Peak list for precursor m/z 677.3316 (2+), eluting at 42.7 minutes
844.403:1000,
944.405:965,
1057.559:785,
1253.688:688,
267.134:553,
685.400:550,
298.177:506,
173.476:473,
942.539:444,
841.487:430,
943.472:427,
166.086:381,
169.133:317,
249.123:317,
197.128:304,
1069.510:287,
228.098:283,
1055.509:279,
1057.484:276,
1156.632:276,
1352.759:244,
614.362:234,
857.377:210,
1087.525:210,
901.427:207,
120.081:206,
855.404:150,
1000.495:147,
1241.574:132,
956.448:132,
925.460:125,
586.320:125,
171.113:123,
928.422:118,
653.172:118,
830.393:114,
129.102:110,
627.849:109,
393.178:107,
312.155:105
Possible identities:
#1 IDEKGTEAVGSTF, high, 90%
Mods: none; Calculated monoisotopic mass: 1352.6460 Da; Error: +2.0 ppm; Bond coverage: 5 of 12; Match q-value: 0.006
Assigned peaks: [(166.086, "y(1)"), (267.134, "y(2)"), (844.403, "b(8)"), (943.472, "b(9)"), (1000.495, "b(10)"), (1087.525, "b(11)"), (249.123, "y(2)-H2O"), (393.178, "y(4)-H2O"), (925.460, "b(9)-H2O"), (1069.510, "b(11)-H2O"), (120.081, "Imm-F")]

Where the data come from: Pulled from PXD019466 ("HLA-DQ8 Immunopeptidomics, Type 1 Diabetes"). Sample organism: Homo sapiens. Cells lysed, HLA-DQ purified with anti-DQ antibody (SPV-L3), peptides eluted with acetic acid, RP-HPLC fractionated, concatenated fractions analysed by nanoLC on Orbitrap Fusion, data-dependent acquisition. Sample conditions: material: B lymphoblastoid cells (EBV-transformed), HLA-DQ8 immunopurified peptides; extract: anti-HLA-DQ immunoaffinity, acid elution. Keep in mind that nobody digested this sample with a protease before measuring it. Instrument for these spectra: Orbitrap Fusion.